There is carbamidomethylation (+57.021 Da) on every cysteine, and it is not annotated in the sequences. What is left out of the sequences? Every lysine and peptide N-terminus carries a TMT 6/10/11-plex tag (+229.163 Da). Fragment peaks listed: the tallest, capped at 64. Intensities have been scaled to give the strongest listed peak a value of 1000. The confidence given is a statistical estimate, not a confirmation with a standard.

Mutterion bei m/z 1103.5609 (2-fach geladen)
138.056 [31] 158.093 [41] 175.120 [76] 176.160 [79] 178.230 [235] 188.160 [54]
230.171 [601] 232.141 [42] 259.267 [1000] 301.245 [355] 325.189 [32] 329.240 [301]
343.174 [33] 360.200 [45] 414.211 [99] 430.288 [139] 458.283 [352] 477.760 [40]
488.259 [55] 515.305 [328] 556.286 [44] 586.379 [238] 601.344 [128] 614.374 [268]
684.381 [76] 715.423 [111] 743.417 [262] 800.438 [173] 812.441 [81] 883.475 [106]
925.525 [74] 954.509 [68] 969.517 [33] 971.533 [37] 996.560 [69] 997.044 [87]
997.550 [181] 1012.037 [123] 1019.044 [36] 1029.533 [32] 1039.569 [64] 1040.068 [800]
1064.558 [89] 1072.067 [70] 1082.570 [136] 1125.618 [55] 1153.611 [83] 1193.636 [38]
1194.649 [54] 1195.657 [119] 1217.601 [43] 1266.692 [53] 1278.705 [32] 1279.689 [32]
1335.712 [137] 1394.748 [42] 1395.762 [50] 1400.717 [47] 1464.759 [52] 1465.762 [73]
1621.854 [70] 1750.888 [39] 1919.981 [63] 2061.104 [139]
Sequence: VEGVEGM[+15.9949]AQALQM[+15.9949]IQQGR (very strong)
Modifications: oxidation on M7 and oxidation on M13
Molecular formula: C88[13C]4H157N26[15N]O31S2
Monoisotopic mass: 2205.1085 Da
Error: -0.6 ppm
Intensity explained: 53%
Backbone bonds with an ion: 12 of 17
From protein: L-cystine-binding protein TcyA (tcyA, P42199)
Observed mass: 2205.107 Da
Fragment annotation: whole tag = 230.17; a1 = 301.25; b2 = 458.28; b3 = 515.31; b1 = 329.24; b4 = 614.37; b5 = 743.42; a4 = 586.38; b6 = 800.44; a2 = 430.29; b9-CH4SO = 1082.57; y5 = 601.34; y11-CH4SO = 1195.66; a5 = 715.42; b7-CH4SO = 883.48; b10-CH4SO = 1153.61; y7-CH4SO = 812.44; y6-CH4SO = 684.38; y1 = 175.12; y8-CH4SO = 925.53; y9-CH4SO = 996.56; b8-CH4SO = 954.51; y4 = 488.26; b11-CH4SO = 1266.69; b12-CH4SO+i = 1395.76; y3 = 360.20; b10 = 1217.60; b12-CH4SO = 1394.75; y2 = 232.14; y1-NH3 = 158.09; y3-NH3 = 343.17

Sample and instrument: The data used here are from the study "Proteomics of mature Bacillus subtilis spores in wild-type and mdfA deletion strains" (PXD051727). Taxonomy: Bacillus subtilis PY79. Sample conditions: strain: PY79; material: mature spores; extract: high pH reversed-phase peptide fraction; fraction: 3. Digestion was done with trypsin. MS used: Orbitrap Fusion.